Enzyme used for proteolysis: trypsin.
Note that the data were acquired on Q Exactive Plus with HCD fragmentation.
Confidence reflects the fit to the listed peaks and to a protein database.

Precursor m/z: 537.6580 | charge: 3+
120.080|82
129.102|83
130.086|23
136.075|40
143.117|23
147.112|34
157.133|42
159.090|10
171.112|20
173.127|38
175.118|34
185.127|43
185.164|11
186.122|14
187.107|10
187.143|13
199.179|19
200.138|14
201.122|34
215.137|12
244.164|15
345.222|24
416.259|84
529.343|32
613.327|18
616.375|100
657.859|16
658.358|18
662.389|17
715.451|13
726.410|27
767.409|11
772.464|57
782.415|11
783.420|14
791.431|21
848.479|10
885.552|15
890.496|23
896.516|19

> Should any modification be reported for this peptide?
Yes. Present: deamidation on N6.

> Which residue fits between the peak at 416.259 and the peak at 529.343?
Measured gap 113.084 versus residue mass 113.084: a match to leucine or isoleucine (L/I).

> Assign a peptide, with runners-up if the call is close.
GKLGAN[+0.9840]AILGVSIAVAR
Confidence in the match: fairly high

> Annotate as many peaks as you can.
y_1 at 175.118, b_2 at 186.122, y_3 at 345.222, y_4 at 416.259, y_5 at 529.343, b_7 at 613.327, y_6 at 616.375, b_8 at 726.410, y_8 at 772.464, y_9 at 885.552, b_10 at 896.516

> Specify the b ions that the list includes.
b2, b7, b8 and b10.

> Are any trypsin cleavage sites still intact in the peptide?
1 missed: after K2.

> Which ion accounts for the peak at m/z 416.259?
The ion observed at m/z 416.259 is y_4. It represents the last 4 residues (AVAR), charge 1+.